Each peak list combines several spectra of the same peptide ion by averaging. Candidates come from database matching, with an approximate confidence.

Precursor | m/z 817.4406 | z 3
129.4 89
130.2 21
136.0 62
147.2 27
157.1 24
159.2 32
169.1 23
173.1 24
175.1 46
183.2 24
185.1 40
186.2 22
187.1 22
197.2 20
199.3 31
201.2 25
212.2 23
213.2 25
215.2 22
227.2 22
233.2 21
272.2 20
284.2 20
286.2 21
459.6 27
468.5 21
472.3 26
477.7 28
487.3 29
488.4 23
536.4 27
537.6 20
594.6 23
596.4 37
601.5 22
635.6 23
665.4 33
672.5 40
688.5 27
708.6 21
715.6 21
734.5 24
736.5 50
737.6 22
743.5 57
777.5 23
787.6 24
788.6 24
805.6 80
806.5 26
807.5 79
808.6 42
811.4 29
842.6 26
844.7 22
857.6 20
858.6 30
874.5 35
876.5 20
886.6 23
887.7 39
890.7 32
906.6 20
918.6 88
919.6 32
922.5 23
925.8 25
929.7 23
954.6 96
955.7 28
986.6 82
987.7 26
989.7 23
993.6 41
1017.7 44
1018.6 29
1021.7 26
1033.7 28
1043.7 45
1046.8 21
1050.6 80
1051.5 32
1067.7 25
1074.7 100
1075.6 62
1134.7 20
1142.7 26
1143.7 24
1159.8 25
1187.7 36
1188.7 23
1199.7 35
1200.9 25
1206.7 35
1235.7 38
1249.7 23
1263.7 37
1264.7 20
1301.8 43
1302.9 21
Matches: {"IRDYSVAIVGIGGVGSVAAEM[Oxidation]LTR": "99%"}
PTMs: oxidation on M21
Formula: C106H180N30O34S
Monoisotopic mass: 2449.2999 Da
Bonds covered: 16 of 23
Stretches of unproven order: I1-V6, M21-T23
Annotated peaks:
- y1+, 175.1
- y4+, 536.4
- y5+, 665.4
- y6+, 736.5
- y7+, 807.5
- y8+, 906.6
- y9+, 993.6
- y10+, 1050.6
- y12+, 1206.7
- y13+, 1263.7
- b6+, 734.5
- b7+, 805.6
- b8+, 918.6
- b9+, 1017.7
- b10+, 1074.7
- b11+, 1187.7
- b11++, 594.6
- b13+, 1301.8
- y1-H2O+, 157.1
- a7+, 777.5
- a9+, 989.7
- a11+, 1159.8
- y21++ or y10-NH3+, 1033.7
- Y immonium, 136.0
- y6+ 13C, 737.6
- b7+ 13C, 806.5
- y7+ 13C, 808.6
- b8+ 13C, 919.6
- b9+ 13C, 1018.6
- y10+ 13C, 1051.5
- b10+ 13C, 1075.6
- b11+ 13C, 1188.7
- y13+ 13C, 1264.7
- b13+ 13C, 1302.9

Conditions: Organism: Zea mays. Spectra were acquired by HCD fragmentation. MS2 resolution: low (0.5 m/z tolerance).